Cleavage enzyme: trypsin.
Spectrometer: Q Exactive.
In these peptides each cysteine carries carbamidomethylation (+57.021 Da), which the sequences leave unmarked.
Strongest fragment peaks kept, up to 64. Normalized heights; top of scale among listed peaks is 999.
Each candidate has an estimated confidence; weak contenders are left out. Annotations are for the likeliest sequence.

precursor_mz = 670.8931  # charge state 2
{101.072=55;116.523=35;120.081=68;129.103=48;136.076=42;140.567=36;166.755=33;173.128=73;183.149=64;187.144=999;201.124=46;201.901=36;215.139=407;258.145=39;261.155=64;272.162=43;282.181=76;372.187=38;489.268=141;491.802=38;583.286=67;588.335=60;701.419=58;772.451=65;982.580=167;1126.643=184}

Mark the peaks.
ion	m/z
y2	261.155
y4	489.268
y5	588.335
y6	701.419
y7	772.451
y9	982.580
y9^2	491.802
y11	1126.643
b2	215.139
b3	272.162
y1-18	129.103
y3-18	372.187
a2	187.144
internal LGS	258.145
internal PIA	282.181

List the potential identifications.
TLGSPIALVVENK [99%]